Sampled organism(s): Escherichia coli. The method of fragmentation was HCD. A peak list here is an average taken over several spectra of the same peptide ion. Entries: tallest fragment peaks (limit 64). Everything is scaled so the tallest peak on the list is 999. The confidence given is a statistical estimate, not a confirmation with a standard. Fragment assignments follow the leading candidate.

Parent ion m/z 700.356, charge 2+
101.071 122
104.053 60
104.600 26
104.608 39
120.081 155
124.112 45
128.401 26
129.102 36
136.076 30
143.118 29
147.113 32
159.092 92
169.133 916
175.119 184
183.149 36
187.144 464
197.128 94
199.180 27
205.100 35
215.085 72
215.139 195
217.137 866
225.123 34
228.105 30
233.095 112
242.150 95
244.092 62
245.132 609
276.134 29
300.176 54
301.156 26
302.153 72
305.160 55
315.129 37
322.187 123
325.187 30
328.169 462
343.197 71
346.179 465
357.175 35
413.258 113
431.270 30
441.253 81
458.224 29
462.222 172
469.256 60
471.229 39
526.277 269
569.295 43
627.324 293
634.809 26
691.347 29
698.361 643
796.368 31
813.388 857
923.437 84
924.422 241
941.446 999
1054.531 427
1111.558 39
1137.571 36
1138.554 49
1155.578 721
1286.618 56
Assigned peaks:
y(1) 175.12
y(2) 322.19
y(3) 469.26
y(4) 526.28
y(5) 627.32
y(6) 698.36
y(7) 813.39
y(8) 941.45
y(8)(2+) 471.23
y(9) 1054.53
y(10) 1155.58
y(11) 1286.62
b(2) 245.13
b(3) 346.18
y(2)-NH3 305.16
y(7)-NH3 796.37
y(8)-H2O 923.44
y(8)-NH3 924.42
y(8)-H2O(2+) 462.22
y(10)-H2O 1137.57
y(10)-NH3 1138.55
y(11)-H2O(2+) 634.81
b(3)-H2O 328.17
b(4)-H2O 441.25
a(2) 217.14
parent-H2O(2+) 691.35
internal TL-CO 187.14
internal TL-H2O 197.13
internal GF 205.10
internal MT-H2O 215.09
internal TL 215.14
internal MT 233.10
internal LQ 242.15
internal QD 244.09
internal QDA 315.13
internal TLQ-H2O 325.19
internal TLQ 343.20
internal LQD 357.18
internal TLQD 458.22
immonium Q 101.07
immonium M 104.05
immonium F 120.08
Best match: LMTLQDATGFFR
Confidence: almost certain
Modified residues: none
Explained intensity: 84%
Bonds covered: 11 of 11
Organism: Escherichia coli
Order not fixed by the main ion series: none